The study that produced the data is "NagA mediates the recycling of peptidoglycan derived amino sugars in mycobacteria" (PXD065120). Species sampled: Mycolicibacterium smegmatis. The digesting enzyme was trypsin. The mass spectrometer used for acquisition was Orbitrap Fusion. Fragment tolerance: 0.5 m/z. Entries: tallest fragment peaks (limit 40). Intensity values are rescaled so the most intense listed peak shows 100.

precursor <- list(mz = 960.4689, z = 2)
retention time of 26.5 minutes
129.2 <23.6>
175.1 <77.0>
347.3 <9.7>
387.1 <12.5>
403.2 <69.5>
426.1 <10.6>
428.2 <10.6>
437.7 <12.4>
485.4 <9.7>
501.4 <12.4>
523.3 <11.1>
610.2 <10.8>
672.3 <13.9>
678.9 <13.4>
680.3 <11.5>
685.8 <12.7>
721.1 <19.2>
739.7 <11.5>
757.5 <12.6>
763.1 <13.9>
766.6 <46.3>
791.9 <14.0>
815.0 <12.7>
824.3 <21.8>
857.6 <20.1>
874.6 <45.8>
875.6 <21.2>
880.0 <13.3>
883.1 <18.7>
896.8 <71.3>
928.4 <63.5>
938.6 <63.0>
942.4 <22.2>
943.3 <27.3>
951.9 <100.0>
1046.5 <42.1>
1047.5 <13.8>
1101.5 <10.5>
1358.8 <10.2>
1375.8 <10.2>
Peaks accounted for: 175.1 (y_1 +R); 403.2 (y_3 +VE); 874.6 (y_7); 1375.8 (y_11); 766.6 (y_13^2 +GV); 1046.5 (b_10); 501.4 (y_4-17); 857.6 (y_7-17); 1101.5 (y_9-17); 1358.8 (y_11-17); 757.5 (y_13-18^2); 428.2 (b_5-18); 951.9 (prec-18^2); 875.6 (y_7 M+1); 1047.5 (b_10 M+1)
Shortlist:
1. TASEGVKEEDIRSDVER (confidence 0.90)
Mods: none
Formula: C77H130N24O33
Cleavages seen: 5 of 16
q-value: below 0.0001
Protein: Ribonuclease E (rne, A0R152)
Residues: 553-569
Observed mass: 1918.923 Da
Stretches of unproven order: T1-E4, G5-V6, K7-D10, I11-D14, V15-E16